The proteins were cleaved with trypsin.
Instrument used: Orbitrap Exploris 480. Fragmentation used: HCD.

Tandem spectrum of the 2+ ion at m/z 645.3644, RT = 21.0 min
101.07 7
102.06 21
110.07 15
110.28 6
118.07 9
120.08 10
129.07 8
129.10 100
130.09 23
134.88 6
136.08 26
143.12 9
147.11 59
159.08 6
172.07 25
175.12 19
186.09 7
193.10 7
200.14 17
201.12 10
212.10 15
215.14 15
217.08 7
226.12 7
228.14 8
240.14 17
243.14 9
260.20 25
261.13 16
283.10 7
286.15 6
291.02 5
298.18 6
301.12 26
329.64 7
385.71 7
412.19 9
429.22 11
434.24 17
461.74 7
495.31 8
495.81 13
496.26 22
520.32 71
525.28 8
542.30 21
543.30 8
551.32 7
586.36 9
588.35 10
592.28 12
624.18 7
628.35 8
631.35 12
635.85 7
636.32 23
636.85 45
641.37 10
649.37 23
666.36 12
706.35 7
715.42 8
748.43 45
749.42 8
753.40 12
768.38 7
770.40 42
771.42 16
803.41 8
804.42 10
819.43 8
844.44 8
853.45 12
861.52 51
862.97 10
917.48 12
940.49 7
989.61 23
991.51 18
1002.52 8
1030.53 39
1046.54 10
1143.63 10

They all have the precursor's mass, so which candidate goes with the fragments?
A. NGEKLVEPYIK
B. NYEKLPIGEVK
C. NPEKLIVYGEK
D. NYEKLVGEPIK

Choose A, NGEKLVEPYIK.

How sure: 99%
Peak assignments: 147.11 = y1, 260.20 = y2, 520.32 = y4, 649.37 = y5, 748.43 = y6, 861.52 = y7, 989.61 = y8, 495.31 = y8^2, 588.35 = y10^2, 172.07 = b2, 301.12 = b3, 429.22 = b4, 542.30 = b5, 641.37 = b6, 770.40 = b7, 385.71 = b7^2, 434.24 = b8^2, 1030.53 = b9, 1143.63 = b10, 129.10 = y1-H2O, 130.09 = y1-NH3, 631.35 = y5-H2O, 551.32 = y9-NH3^2, 283.10 = b3-H2O, 412.19 = b4-NH3, 525.28 = b5-NH3, 753.40 = b7-NH3, 636.85 = precursor-NH3^2, 261.13 = int PY, 102.06 = immonium E, 136.08 = immonium Y